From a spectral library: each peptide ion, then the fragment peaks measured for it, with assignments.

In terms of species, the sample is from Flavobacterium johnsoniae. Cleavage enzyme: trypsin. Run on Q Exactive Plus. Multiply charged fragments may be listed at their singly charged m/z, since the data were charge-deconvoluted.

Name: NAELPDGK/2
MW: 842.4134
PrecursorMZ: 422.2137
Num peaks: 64
70.03 4
70.07 10 imm(P)
71.09 2
72.08 11
84.05 4 imm(E-H2O)
84.08 20 imm(K-NH3)
86.10 100 imm(L/I)
87.06 5 a1
88.04 8 imm(D)
97.83 3
97.84 12
101.07 4
110.07 7
120.08 23
129.05 6
129.10 56 y1-H2O
130.09 13 y1-NH3
136.08 12
141.07 11
143.12 12
147.07 5
147.11 44 y1
158.09 8 a2
169.06 15 b2-NH3
172.07 6
175.12 3
185.09 3
186.09 18 b2
187.14 9
204.13 3 y2
215.14 9
225.10 3
226.16 5
228.66 5
233.16 9
237.67 26
244.17 35
249.16 6
260.20 14
275.17 5
298.10 2 b3-NH3
332.19 6
361.24 47
365.18 4
365.73 4
371.23 4
383.19 6 int LPDG
413.74 3
416.22 23 y4
445.28 3
474.33 5
475.25 4
529.30 14 y5
566.26 4
588.34 5
602.35 6
626.37 2
658.34 18 y6
697.40 4
737.35 4
738.33 13
739.40 3
755.36 6
843.51 32
How sure: 99%